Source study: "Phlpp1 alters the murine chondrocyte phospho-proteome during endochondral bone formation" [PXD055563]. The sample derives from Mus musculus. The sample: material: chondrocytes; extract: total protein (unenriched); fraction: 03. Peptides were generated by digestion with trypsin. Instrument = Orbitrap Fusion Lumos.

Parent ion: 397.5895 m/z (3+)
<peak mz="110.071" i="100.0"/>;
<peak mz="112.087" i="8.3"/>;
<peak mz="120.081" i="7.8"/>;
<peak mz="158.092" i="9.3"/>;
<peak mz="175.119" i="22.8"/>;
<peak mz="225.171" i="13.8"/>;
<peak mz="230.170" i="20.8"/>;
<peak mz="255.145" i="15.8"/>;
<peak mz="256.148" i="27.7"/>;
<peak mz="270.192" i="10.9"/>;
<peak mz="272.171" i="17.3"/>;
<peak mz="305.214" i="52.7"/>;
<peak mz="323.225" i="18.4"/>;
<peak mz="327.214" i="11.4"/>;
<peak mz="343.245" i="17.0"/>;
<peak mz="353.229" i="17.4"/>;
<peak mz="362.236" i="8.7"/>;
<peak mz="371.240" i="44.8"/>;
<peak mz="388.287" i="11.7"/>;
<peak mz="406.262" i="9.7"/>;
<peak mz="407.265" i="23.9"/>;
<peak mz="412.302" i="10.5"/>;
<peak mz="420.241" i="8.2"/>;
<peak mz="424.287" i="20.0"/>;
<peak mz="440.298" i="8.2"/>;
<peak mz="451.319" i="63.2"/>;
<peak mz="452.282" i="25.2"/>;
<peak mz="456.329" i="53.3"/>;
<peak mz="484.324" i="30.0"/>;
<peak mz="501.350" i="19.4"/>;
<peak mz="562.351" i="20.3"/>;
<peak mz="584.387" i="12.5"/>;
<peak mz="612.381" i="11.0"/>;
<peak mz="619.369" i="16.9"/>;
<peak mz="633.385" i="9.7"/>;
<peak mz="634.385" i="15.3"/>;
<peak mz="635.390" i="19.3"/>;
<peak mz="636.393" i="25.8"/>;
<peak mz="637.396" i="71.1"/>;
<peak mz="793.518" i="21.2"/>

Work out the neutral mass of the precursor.
1189.747 Da, i.e. (m/z − 1.00728) × 3.

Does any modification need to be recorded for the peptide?
Yes. Modification(s): a TMTpro tag on K7.

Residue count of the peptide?
7 amino acid residues.

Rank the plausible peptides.
RLTLQQK(tmtpro) 98%

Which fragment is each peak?
imm R-NH3 (112.087), b2 (270.192), whole tag (305.214), a3 (343.245), b3-H2O (353.229), b3 (371.240), y1 (451.319), y5-H2O++ (452.282), a4 (456.329), b4 (484.324), y2-NH3 (562.351), a5 (584.387), b5 (612.381)

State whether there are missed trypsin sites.
No cut occurred after R1, so the count is 1.